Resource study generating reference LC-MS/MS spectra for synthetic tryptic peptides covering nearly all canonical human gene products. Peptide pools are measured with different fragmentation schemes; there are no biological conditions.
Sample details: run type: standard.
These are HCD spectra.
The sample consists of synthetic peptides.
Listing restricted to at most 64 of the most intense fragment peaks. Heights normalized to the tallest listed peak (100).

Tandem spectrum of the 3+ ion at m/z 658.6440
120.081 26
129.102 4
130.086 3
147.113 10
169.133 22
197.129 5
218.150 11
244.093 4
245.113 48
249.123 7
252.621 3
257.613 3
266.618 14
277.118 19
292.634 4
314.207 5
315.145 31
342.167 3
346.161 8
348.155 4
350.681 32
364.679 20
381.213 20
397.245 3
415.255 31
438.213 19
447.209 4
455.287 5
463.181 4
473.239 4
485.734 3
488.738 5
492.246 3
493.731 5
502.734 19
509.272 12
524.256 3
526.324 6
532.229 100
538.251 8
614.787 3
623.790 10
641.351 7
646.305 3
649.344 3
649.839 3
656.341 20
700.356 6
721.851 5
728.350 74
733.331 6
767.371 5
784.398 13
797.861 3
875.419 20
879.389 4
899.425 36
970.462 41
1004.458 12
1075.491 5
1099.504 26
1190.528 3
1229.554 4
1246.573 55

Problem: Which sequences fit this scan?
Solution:
  RC(cam)SQPVFEADQFQYAK: very high

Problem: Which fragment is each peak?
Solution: 120.081 F immonium, 129.102 y1-H2O, 130.086 y1-NH3, 147.113 y1, 169.133 PV-CO internal, 197.129 PV internal, 218.150 y2, 244.093 DQ internal, 249.123 FE-CO internal, 257.613 b4-H2O^2+, 266.618 b4^2+, 277.118 FE internal, 315.145 b5^2+, 348.155 FEA internal, 364.679 b6^2+, 381.213 y3, 438.213 b7^2+, 463.181 FEAD internal, 473.239 PVFE internal, 485.734 y8^2+, 492.246 y4-NH3, 493.731 b8-H2O^2+, 502.734 b8^2+, 509.272 y4, 524.256 y13^3+, 532.229 b4, 538.251 b9^2+, 614.787 y10-H2O^2+, 623.790 y10^2+, 656.341 y5, 700.356 a6, 721.851 y12^2+, 728.350 b6, 733.331 b12^2+, 767.371 y6-NH3, 784.398 y6, 875.419 b7, 899.425 y7, 970.462 y8, 1004.458 b8, 1075.491 b9, 1099.504 y9, 1190.528 b10, 1229.554 y10-NH3, 1246.573 y10